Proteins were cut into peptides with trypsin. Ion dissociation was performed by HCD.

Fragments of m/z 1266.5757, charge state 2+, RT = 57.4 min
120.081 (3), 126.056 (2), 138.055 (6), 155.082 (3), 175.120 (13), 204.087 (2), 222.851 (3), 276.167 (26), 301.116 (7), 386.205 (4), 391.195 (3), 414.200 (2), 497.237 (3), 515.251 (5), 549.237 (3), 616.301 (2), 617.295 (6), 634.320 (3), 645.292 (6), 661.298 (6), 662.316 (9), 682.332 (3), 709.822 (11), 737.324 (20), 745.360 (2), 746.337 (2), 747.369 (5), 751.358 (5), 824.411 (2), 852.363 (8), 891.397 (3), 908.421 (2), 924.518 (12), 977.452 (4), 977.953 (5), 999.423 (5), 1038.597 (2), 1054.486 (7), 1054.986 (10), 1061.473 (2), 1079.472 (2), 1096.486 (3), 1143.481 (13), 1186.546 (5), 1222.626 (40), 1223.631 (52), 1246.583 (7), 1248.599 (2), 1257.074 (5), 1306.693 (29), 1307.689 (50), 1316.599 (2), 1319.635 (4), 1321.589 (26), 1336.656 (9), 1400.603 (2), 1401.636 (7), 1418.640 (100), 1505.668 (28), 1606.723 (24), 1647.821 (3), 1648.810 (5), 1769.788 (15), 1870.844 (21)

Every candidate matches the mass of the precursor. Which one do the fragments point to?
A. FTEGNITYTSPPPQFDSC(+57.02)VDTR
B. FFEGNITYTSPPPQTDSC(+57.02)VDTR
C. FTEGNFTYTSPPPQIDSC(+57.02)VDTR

A (FTEGNITYTSPPPQFDSC(+57.02)VDTR). Number of matched b and y ions: 16 for A, 6 for B and 7 for C.

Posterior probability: 99%
Labelled peaks:
y1 175.120
y2 276.167
y3 391.195
y6 737.324
y7 852.363
y8 999.423
y11 1321.589
y11^2 661.298
y12 1418.640
y12^2 709.822
y13 1505.668
y14 1606.723
y15 1769.788
y16 1870.844
b5 549.237
b6 662.316
b6-NH3 645.292
b7-H2O 745.360
b7-NH3 746.337
b8-H2O 908.421
a6 634.320
int EGN 301.116
int GNIT 386.205
int EGNI 414.200
immonium F 120.081